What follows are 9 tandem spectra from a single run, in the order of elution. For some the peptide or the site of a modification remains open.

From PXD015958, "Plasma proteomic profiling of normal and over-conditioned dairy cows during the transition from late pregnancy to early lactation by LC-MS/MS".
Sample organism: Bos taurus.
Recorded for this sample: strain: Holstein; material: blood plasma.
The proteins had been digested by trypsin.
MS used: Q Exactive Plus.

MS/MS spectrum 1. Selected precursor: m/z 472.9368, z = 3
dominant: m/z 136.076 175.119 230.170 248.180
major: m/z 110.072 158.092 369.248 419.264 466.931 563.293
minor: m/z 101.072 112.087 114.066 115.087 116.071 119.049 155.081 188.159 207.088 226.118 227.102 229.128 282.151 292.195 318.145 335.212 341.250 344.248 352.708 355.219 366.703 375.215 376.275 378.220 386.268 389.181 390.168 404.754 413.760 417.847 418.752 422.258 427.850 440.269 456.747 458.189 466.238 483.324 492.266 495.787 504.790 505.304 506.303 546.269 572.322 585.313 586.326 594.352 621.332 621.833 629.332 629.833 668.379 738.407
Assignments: imm. Q = 101.072 | imm. R-NH3 = 112.087 | imm. Y = 136.076 | y1-NH3 = 158.092 | y1 = 175.119 | y2-NH3 = 229.128 | whole tag = 230.170 | y5++ = 282.151 | PGY internal = 318.145 | b4++ = 378.220 | b1 = 386.268 | PGYA internal = 389.181 | b5-H2O++ = 418.752 | y4 = 466.238 | p-H2O+++ = 466.931 | b7-H2O++ = 495.787 | b7++ = 504.790 | y5-NH3 = 546.269 | y5 = 563.293 | b8++ = 586.326 | b9++ = 621.833 | b4-NH3 = 738.407
First choice: [+229.1629]-RP[+15.9949]QQVPGYAR, uncertain

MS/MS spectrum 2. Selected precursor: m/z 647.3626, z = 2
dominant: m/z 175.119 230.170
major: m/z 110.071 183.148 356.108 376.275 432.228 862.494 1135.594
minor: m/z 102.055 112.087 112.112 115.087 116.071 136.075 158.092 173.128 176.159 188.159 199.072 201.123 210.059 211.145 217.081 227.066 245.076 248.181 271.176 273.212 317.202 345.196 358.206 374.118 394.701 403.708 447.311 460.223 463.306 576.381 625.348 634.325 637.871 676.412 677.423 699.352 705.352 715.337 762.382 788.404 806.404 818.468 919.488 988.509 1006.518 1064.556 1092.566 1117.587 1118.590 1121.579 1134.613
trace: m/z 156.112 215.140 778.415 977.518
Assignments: imm. R-NH3 = 112.087 | y1-NH3 = 158.092 | y1 = 175.119 | whole tag = 230.170 | y2-NH3 = 271.176 | b1 = 317.202 | y3-NH3 = 358.206 | b2 = 432.228 | b4 = 634.325 | b5 = 705.352 | a6 = 778.415 | b6-H2O = 788.404 | b6 = 806.404 | y8 = 862.494 | b7 = 919.488 | y9 = 977.518 | b8-H2O = 988.509 | b8 = 1006.518
First choice: [+229.1629]-SDTTATLSIR, favoured

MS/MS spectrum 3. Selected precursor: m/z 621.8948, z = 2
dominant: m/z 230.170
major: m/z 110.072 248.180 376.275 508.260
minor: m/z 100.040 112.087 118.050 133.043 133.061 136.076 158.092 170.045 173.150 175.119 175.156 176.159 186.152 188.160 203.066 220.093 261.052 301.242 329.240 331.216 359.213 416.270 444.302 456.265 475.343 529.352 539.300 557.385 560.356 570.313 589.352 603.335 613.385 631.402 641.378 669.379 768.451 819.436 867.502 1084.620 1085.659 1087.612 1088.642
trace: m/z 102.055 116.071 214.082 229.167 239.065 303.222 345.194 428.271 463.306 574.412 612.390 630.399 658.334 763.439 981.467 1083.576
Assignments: imm. E = 102.055 | whole tag = 230.170 | y1 = 376.275 | a2 = 428.271 | b2 = 456.265 | y2 = 475.343 | y3-NH3 = 557.385 | b3 = 570.313 | y3 = 574.412 | p-NH3++ = 613.385 | a4 = 641.378 | b4 = 669.379 | b5 = 768.451 | b6 = 867.502
First choice: [+229.1629]-PENVVVK[+229.1629], uncertain

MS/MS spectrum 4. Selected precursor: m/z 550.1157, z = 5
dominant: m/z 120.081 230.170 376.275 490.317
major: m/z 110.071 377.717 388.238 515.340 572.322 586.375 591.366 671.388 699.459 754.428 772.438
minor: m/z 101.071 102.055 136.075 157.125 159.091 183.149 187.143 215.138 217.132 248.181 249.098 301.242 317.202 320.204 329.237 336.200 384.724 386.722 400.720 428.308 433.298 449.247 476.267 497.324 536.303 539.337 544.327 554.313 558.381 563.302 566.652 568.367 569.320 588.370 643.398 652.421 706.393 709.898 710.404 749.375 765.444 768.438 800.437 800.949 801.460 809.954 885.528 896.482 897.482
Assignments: imm. E = 102.055 | imm. H = 110.071 | imm. Y = 136.075 | whole tag = 230.170 | a1 = 301.242 | b1 = 329.237 | y1 = 376.275 | b7++ = 476.267 | y2 = 539.337 | y6++ = 568.367
First choice: [+229.1629]-VTGRHGNEC[+57.0215]PALSK[+229.1629]PAAYK[+229.1629] isolated at M+3, outside chance; alternatively [+229.1629]-VTGPQATTGTPLVTM[+15.9949]RPASQAGK[+229.1629] isolated at M+3, outside chance
Another sequence also explains some of the peaks.

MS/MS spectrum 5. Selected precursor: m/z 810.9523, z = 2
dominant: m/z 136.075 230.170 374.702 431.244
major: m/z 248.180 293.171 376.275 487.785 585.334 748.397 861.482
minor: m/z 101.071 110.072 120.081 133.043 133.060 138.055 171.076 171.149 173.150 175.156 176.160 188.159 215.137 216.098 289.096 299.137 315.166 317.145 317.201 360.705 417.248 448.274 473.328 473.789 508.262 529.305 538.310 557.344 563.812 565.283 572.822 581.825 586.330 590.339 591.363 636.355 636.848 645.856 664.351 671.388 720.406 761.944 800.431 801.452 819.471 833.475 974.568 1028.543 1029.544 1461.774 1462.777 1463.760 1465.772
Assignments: imm. Q = 101.071 | imm. H = 110.072 | imm. F = 120.081 | y1 = 133.060 | imm. Y = 136.075 | whole tag = 230.170 | TSQ-H2O internal = 299.137 | SQV internal = 315.166 | TSQ internal = 317.145 | b2 = 448.274 | b6++ = 487.785 | b7-H2O++ = 529.305 | b7++ = 538.310 | a3 = 557.344 | b8-H2O++ = 572.822 | b8++ = 581.825 | b3 = 585.334 | b9-H2O++ = 636.848 | b9++ = 645.856 | a4 = 720.406 | b4 = 748.397 | b5 = 861.482 | b6 = 974.568
First choice: [+229.1629]-FAHYIITSQVVN, secure

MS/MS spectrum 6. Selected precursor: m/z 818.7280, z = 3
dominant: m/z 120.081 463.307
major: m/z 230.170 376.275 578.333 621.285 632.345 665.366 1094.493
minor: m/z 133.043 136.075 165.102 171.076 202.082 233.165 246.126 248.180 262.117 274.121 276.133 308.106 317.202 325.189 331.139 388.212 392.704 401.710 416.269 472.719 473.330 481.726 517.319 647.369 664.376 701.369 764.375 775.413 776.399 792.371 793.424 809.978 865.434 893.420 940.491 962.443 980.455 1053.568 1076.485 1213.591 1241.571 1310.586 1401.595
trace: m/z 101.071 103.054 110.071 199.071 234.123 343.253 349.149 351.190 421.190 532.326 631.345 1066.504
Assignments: imm. Q = 101.071 | imm. F = 120.081 | imm. C(cam) = 133.043 | SN internal = 202.082 | whole tag = 230.170 | NF-CO internal = 234.123 | C[+57.0215]L-CO internal = 246.126 | NF internal = 262.117 | C[+57.0215]L internal = 274.121 | FQ internal = 276.133 | FC[+57.0215] internal = 308.106 | b1 = 317.202 | SNF-H2O internal = 331.139 | SNF internal = 349.149 | y1 = 376.275 | y5-H2O++ = 388.212 | b2 = 416.269 | FC[+57.0215]L internal = 421.190 | y2 = 463.307 | b3 = 517.319 | y3 = 578.333 | b4 = 632.345 | y4 = 665.366 | a5 = 764.375 | y5-H2O = 775.413 | y5-NH3 = 776.399 | b5 = 792.371 | y5 = 793.424 | b6 = 893.420 | y6 = 940.491 | b7-H2O = 962.443 | b7 = 980.455 | y7 = 1053.568 | a8 = 1066.504 | b8-H2O = 1076.485 | b8 = 1094.493 | b9 = 1241.571 | b10 = 1401.595
First choice: [+229.1629]-SVTDC[+57.0215]TSNFC[+57.0215]LFQSN[+0.9840]SK[+229.1629], secure

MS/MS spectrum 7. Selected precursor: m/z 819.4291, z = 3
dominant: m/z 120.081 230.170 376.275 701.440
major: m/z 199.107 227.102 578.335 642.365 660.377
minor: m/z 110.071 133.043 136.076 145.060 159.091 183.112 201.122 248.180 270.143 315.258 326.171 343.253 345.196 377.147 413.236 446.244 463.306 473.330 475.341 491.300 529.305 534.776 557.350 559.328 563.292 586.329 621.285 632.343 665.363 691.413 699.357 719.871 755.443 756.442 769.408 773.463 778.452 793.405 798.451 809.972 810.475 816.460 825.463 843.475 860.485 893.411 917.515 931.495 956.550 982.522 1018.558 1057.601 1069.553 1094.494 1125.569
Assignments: imm. H = 110.071 | imm. F = 120.081 | whole tag = 230.170 | b1 = 345.196 | y1 = 376.275 | b2 = 446.244 | b3 = 559.328 | b4-H2O = 642.365 | b4 = 660.377
First choice: [+229.1629]-DTITVFPASMHDAFM[+15.9949]VAK[+229.1629] isolated at M+1, outside chance; alternatively [+229.1629]-DTITVFPASM[+15.9949]HDAFMVAK[+229.1629] isolated at M+1, outside chance
Localization is not certain.

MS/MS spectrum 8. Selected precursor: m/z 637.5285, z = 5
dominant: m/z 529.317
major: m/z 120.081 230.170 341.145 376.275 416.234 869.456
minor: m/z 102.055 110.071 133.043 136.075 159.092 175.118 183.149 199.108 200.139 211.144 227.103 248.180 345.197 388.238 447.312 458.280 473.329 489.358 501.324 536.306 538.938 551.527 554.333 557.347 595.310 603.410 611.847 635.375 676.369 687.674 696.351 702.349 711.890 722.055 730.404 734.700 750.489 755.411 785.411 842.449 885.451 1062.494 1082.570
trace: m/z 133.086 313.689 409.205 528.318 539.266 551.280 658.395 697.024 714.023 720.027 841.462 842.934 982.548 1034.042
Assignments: imm. E = 102.055 | imm. F = 120.081 | imm. C(cam) = 133.043 | IP-CO internal = 183.149 | PE-CO internal = 199.108 | IP internal = 211.144 | PE internal = 227.103 | whole tag = 230.170 | PEN internal = 341.145 | b1 = 345.197 | y1 = 376.275 | a2 = 388.238 | b2 = 416.234 | a3 = 501.324 | b3 = 529.317 | y2 = 536.306 | PENLP internal = 551.280 | y5++ = 554.333 | y6++ = 611.847 | y3 = 635.375 | y7++ = 676.369 | y14+++ = 702.349 | y8++ = 711.890 | y15+++ = 734.700 | b5 = 755.411 | a6 = 841.462 | b6 = 869.456 | b7 = 982.548
First choice: [+229.1629]-DAIPENLPPLTADFAEDK[+229.1629]DVC[+57.0215]K[+229.1629] plus a calcium ion in place of two protons (+37.947 Da), site not determined, probable

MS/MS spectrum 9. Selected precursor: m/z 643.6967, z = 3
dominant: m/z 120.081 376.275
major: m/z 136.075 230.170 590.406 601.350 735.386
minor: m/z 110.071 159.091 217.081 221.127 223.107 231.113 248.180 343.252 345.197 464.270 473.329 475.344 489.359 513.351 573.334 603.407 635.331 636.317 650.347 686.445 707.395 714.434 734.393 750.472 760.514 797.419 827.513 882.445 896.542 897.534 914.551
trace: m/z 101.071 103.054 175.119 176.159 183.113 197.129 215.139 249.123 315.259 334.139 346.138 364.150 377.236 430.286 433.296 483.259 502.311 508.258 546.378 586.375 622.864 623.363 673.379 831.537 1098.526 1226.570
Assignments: imm. F = 120.081 | imm. Y = 136.075 | LT-H2O internal = 197.129 | LT internal = 215.139 | TD internal = 217.081 | FT-CO internal = 221.127 | whole tag = 230.170 | FT-H2O internal = 231.113 | FT internal = 249.123 | b1 = 345.197 | FTD-H2O internal = 346.138 | FTD internal = 364.150 | y1 = 376.275 | y2 = 489.359 | b2 = 508.258 | y3 = 590.406 | b4 = 636.317 | a5 = 707.395 | b5 = 735.386 | y5 = 760.514 | b6 = 882.445 | b8 = 1098.526
First choice: [+229.1629]-N[+0.9840]YAGVFTDAGLTLK[+229.1629], secure